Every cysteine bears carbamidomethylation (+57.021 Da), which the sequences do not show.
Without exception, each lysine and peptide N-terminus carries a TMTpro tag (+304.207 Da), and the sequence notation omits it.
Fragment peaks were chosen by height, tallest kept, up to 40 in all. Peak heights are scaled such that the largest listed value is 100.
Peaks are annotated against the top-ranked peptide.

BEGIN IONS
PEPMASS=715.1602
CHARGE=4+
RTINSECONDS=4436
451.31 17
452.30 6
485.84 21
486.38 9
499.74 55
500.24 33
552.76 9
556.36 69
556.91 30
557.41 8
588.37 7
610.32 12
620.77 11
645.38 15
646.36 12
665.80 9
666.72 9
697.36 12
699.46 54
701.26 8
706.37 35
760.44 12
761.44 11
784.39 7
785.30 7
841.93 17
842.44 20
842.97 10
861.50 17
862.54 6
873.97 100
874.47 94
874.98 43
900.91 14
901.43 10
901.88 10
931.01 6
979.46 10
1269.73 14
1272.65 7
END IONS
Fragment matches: [(873.97, "y10 2+"), (556.36, "b8 2+"), (500.24, "b7 2+"), (451.31, "y1"), (861.50, "b6"), (620.77, "y11 3+ or y6 2+"), (862.54, "b6 M+1"), (452.30, "y1 M+1")]
Best candidate: AIPAFGHLPYVM[Oxidation]GEGNKK
Conf.: fairly high
PTMs: oxidation on M12; Molecular formula: C113[13C]21H212N26[15N]6O33S; Mass error: -0.9 ppm; Source protein: Glutamate--tRNA ligase (gltX, A0A291QH24); Precursor neutral mass: 2856.612 Da; Order not shown by the fragments: A1-G6, P9-K17

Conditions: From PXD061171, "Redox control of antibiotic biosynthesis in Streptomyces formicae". Sample: Streptomyces formicae. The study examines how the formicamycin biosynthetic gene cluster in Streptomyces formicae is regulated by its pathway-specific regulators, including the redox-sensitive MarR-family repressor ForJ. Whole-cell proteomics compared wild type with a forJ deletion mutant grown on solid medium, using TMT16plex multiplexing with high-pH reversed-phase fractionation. Sample details: material: whole-cell biomass; medium: SFM agar; time: 5 days growth. enzyme=trypsin. The instrument was Orbitrap Eclipse, and the fragmentation method was CID. Expect fragment mass errors of up to 0.5 m/z.